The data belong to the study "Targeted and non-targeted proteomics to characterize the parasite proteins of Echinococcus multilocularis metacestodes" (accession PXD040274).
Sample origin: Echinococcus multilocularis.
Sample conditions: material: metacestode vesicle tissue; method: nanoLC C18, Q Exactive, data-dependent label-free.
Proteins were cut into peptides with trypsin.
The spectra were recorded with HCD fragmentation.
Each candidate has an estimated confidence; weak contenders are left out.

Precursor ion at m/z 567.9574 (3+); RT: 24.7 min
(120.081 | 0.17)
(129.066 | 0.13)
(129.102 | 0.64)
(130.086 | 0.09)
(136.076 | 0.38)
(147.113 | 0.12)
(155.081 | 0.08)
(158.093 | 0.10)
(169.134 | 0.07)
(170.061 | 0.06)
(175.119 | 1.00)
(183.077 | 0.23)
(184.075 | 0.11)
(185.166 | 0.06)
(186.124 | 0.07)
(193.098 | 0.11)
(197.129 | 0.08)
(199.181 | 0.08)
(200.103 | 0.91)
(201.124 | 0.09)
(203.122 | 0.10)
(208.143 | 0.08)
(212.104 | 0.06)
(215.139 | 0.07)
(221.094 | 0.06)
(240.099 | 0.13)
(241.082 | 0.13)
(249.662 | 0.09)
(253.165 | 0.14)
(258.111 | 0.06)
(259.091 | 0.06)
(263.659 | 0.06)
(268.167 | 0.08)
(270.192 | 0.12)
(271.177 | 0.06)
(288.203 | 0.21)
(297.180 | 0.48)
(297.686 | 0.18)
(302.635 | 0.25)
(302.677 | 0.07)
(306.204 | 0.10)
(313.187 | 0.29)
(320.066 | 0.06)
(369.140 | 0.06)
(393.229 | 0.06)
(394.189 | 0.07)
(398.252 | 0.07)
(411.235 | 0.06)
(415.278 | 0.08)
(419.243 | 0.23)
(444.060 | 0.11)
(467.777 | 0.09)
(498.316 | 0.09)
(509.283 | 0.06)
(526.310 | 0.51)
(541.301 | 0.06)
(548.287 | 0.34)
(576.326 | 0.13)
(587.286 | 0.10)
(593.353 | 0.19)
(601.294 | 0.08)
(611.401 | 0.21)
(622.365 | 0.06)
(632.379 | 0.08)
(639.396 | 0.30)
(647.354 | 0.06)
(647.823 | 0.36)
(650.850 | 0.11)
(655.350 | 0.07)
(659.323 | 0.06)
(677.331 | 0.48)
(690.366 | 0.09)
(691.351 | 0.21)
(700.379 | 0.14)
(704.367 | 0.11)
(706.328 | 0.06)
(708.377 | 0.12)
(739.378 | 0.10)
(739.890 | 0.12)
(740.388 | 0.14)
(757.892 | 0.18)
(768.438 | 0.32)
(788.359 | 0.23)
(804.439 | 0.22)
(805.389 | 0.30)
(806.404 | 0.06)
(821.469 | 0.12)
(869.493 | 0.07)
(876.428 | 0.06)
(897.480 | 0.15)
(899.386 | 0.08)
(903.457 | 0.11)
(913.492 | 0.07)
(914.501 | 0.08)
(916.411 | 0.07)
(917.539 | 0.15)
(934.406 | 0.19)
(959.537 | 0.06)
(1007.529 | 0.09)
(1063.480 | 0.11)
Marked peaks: [(175.12, "y1"), (288.20, "y2"), (419.24, "y3"), (548.29, "y4"), (677.33, "y5"), (805.39, "y6"), (1063.48, "y8"), (270.19, "b2"), (398.25, "b3"), (526.31, "b4"), (263.66, "b4^2"), (639.40, "b5"), (768.44, "b6"), (897.48, "b7"), (158.09, "y1-NH3"), (271.18, "y2-NH3"), (659.32, "y5-H2O"), (788.36, "y6-NH3"), (394.19, "y6-H2O^2"), (253.17, "b2-NH3"), (509.28, "b4-NH3"), (622.37, "b5-NH3"), (1007.53, "b8-H2O"), (498.32, "a4"), (611.40, "a5")]
Proposed sequence: LRQQLEEQEEMLR
Estimated confidence: 0.99
Runners-up: none found
Elemental formula: C70H120N22O25S | Calculated mass: 1700.8516 Da | Mass error: -0.7 ppm | Backbone bonds with an ion: 11 of 12 | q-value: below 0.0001 | Taxon: Echinococcus multilocularis | Neutral mass: 1700.850 Da | Stretches of unproven order: L1-R2